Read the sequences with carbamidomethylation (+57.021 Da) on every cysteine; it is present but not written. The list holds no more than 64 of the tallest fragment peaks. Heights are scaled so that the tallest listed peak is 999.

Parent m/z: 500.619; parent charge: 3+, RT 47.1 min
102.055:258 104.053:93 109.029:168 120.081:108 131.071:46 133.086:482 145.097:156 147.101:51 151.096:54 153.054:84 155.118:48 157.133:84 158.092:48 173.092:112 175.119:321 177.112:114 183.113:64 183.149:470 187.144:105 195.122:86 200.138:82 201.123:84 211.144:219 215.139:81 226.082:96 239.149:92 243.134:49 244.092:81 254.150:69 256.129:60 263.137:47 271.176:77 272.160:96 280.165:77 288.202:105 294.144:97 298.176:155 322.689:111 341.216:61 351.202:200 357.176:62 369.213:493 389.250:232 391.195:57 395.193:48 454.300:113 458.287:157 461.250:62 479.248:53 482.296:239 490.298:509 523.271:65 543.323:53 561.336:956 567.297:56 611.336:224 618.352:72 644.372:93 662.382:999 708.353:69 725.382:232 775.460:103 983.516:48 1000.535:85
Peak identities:
175.119 → y1 +R
288.202 → y2 +L
389.250 → y3 +T
490.298 → y4 +T
561.336 → y5 +A
662.382 → y6 +T
775.460 → y7 +L
211.144 → b2 +PL
298.176 → b3 +S
369.213 → b4 +A
482.296 → b5 +I
611.336 → b6 +E
725.382 → b7 +N
158.092 → y1-NH3
271.176 → y2-NH3
543.323 → y5-H2O
644.372 → y6-H2O
322.689 → y6-H2O^2
1000.535 → y9-H2O
280.165 → b3-H2O
351.202 → b4-H2O
708.353 → b7-NH3
183.149 → a2
341.216 → a4
454.300 → a5
145.097 → int. TA-CO
173.092 → int. TA
183.113 → int. LS-H2O
187.144 → int. LT-CO
201.123 → int. LS
215.139 → int. LT
226.082 → int. EN-H2O
243.134 → int. IE
244.092 → int. EN
254.150 → int. LSA-H2O
272.160 → int. LSA
357.176 → int. IEN
102.055 → immonium E
Top hit: PLSAIENLTATTLR
Confidence: 99%
Calculated mass: 1498.8355 Da | Order not shown by the fragments: P1-L2

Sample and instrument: The digestion used trypsin. Instrument and fragmentation method: Q Exactive HF, HCD.